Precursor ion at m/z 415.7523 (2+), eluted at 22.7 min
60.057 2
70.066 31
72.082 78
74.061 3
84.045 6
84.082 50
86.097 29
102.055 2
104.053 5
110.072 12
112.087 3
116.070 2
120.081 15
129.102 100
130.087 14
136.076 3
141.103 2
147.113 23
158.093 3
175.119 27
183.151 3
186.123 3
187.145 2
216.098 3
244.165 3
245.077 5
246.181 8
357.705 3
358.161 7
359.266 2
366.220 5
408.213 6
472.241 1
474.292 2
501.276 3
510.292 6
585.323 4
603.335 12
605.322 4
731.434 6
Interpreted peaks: y1 (147.113) | y2 (246.181) | y3 (359.266) | y4 (474.292) | y5 (603.335) | y6 (731.434) | y6^2+ (366.220) | b4 (472.241) | b5 (585.323) | y1-18 (129.102) | y1-17 (130.087) | y6-17^2+ (357.705) | EDI internal (358.161) | immonium V (72.082) | immonium E-18 (84.045) | immonium K-17 (84.082) | immonium L/I (86.097) | immonium E (102.055)
Best candidate: VKEDIVK
Match probability: 0.99
Chemical formula: C37H67N9O12
Error: -1.0 ppm
Explained intensity: 71%
Backbone bonds with an ion: 6 of 6
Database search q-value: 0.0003
Observed mass: 829.490 Da
Order taken from the database: none

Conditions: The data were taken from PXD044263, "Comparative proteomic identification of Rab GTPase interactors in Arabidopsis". organism=Arabidopsis thaliana. Experimental condition: strain: Col-0; material: roots; treatment: naphthyl acetic acid; dose: 5 µM; time: 3 days after treatment (17 days growth); medium: 0.3x Murashige and Skoog, 1% sucrose, liquid; extract: anti-GFP co-immunoprecipitation of crosslinked microsomes. Protein digestion was performed with trypsin. Acquired on Q Exactive.